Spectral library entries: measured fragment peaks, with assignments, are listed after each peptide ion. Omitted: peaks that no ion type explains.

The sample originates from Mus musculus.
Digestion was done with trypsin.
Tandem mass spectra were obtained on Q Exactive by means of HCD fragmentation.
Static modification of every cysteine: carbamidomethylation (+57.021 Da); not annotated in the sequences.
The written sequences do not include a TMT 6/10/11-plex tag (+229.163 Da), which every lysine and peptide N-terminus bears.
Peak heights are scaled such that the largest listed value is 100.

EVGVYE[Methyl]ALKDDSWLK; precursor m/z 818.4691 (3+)
136.076	16	immonium Y
230.170	100	intact tag
256.166	3	internal VGV
331.218	22	a1
359.213	47	b1
376.276	50	y1
430.287	10	a2
458.282	15	b2
489.360	18	y2
515.303	26	b3
586.377	10	a4
614.372	21	b4
675.394	3	y7^2
675.446	5	y3
731.442	4	b9^2
762.472	24	y4
777.436	12	b5
788.955	5	b10^2
789.455	7	b10^2 M+1
846.467	17	b11^2
846.968	19	b11^2 M+1
877.498	10	y5
889.985	3	b12^2
920.497	11	b6
991.532	6	b7
992.531	12	y6
998.564	4	y13^2
1048.095	3	y14^2
1048.594	5	y14^2 M+1
1104.614	4	b8
P(correct): 0.90